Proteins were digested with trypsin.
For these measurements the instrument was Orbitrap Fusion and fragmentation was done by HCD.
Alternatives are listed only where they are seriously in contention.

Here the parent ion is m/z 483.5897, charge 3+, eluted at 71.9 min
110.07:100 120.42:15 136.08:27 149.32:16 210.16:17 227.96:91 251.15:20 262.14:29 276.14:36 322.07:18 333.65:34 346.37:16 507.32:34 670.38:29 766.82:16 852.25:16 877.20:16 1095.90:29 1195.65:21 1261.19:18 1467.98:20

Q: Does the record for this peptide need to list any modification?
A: Yes, the peptide is modified: a TMT 6/10/11-plex tag on K9.

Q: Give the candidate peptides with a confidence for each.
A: {"HLYHDLYMK[TMT6plex]": 0.99}

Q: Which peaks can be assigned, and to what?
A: 110.07 [imm H] | 136.08 [imm Y] | 251.15 [b2] | 276.14 [b4(2+)] | 333.65 [b5(2+)] | 507.32 [y2] | 670.38 [y3]

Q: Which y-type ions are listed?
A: y2 and y3.

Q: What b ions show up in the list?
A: b2, b4 and b5.

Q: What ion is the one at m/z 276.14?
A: Assignment for m/z 276.14: b4(2+), i.e. the first 4 residues (HLYH), charge 2+.

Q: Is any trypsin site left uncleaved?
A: It has none.